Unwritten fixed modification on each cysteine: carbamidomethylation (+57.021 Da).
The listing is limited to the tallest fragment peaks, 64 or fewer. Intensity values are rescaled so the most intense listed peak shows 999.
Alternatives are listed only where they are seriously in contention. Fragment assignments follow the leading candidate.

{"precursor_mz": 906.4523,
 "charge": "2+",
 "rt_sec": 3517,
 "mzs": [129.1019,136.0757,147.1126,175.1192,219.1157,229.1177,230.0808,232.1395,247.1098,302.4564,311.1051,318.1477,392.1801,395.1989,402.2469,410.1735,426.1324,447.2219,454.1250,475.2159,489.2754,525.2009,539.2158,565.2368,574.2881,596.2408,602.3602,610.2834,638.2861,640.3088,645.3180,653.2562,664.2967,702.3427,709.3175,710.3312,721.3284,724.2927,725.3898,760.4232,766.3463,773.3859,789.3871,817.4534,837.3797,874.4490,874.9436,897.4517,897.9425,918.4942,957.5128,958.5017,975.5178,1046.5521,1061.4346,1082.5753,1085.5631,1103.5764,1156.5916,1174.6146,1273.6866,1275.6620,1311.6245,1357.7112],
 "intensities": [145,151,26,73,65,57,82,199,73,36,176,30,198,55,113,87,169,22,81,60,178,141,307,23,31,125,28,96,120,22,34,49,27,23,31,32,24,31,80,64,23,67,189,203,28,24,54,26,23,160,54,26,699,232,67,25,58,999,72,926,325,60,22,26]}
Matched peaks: 175.1192 [y1 +R], 232.1395 [y2 +G], 402.2469 [y4 +GI], 489.2754 [y5 +S], 602.3602 [y6 +I], 760.4232 [y8 +GT], 817.4534 [y9 +G], 918.4942 [y10 +T], 975.5178 [y11 +G], 1046.5521 [y12 +A], 1103.5764 [y13 +G], 1174.6146 [y14 +A], 1273.6866 [y15 +V], 229.1177 [b2 +ID], 392.1801 [b3 +Y], 539.2158 [b4 +M[Oxidation]], 638.2861 [b5 +V], 709.3175 [b6 +A], 766.3463 [b7 +G], 837.3797 [b8 +A], 957.5128 [y11-H2O], 958.5017 [y11-NH3], 1085.5631 [y13-H2O], 1156.5916 [y14-H2O], 702.3427 [y16-NH3++], 475.2159 [b4-CH4SO], 574.2881 [b5-CH4SO], 645.3180 [b6-CH4SO], 773.3859 [b8-CH4SO], 874.4490 [p-CH4SO++], 897.4517 [p-H2O++], 897.9425 [p-NH3++], 219.1157 [internal M[Oxidation]V-CO], 247.1098 [internal M[Oxidation]V], 311.1051 [internal YM[Oxidation]], 318.1477 [internal M[Oxidation]VA], 410.1735 [internal YM[Oxidation]V], 426.1324 [internal DYM[Oxidation]], 525.2009 [internal DYM[Oxidation]V], 136.0757 [imm(Y)]
ID: IDYM[Oxidation]VAGAGTGGTISGIGR
Estimated confidence: 0.99
PTMs: oxidation on M4
Calculated mass: 1810.8883 Da
Precursor error: +0.9 ppm
Bond coverage: 15 of 18
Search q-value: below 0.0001
Source protein: Cystathionine beta-synthase (100115316, A0A7M7GAW2)
Location: 209-227
Taxon: Nasonia vitripennis
Precursor neutral mass: 1810.890 Da
Order taken from the database: I1-D2, G12-T13, G16-I17

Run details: The sample material stems from Nasonia vitripennis. Digestion protease: trypsin. Tandem mass spectra were obtained on Q Exactive HF.